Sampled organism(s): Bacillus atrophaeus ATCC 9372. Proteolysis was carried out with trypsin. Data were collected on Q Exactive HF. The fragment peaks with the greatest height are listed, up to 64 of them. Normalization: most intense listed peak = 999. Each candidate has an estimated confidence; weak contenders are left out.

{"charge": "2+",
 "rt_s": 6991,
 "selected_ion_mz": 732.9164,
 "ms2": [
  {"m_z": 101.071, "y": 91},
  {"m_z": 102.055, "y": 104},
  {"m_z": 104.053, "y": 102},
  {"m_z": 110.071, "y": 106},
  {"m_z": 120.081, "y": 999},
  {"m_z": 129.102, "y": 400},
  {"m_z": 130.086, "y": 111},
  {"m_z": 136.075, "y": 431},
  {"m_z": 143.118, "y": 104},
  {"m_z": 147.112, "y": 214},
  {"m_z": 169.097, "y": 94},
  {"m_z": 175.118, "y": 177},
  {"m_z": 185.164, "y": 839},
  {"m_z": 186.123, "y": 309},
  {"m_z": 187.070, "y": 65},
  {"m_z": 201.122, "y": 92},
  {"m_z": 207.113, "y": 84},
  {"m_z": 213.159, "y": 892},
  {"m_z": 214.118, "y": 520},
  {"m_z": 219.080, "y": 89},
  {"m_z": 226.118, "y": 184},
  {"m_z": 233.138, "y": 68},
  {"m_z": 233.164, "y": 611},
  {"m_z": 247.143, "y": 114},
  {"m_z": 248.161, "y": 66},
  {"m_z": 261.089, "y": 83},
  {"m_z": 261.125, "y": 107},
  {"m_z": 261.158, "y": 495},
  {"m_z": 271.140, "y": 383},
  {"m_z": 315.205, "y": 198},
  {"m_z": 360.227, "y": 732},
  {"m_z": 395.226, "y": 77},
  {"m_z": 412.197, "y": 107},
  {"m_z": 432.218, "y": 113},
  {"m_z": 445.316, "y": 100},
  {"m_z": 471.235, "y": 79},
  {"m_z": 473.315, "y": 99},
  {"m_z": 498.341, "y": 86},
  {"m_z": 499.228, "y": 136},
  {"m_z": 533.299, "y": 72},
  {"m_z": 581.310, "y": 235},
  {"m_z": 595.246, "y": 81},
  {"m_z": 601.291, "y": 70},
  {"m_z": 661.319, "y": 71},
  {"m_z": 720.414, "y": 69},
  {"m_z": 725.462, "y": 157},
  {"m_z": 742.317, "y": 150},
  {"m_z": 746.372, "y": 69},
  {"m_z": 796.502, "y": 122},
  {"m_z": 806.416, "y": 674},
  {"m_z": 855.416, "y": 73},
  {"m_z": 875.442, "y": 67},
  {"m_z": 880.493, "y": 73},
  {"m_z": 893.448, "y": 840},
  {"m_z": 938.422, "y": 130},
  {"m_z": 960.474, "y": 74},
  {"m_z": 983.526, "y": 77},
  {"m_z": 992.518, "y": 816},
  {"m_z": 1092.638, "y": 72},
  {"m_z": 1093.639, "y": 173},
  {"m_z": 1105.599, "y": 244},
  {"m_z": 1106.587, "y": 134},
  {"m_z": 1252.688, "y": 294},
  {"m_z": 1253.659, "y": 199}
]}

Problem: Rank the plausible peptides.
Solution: LVFIVSPQWFTK
Conf.: confident

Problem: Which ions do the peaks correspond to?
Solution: 147.11 = y1, 248.16 = y2, 395.23 = y3, 581.31 = y4, 806.42 = y6, 893.45 = y7, 992.52 = y8, 1105.60 = y9, 213.16 = b2, 360.23 = b3, 473.32 = b4, 129.10 = y1-18, 130.09 = y1-17, 875.44 = y7-18, 185.16 = a2, 445.32 = a4, 226.12 = int(PQ), 233.16 = int(FI-28), 247.14 = int(VF), 261.16 = int(FI), 412.20 = int(PQW), 499.23 = int(SPQW), 101.07 = Q immonium, 120.08 = F immonium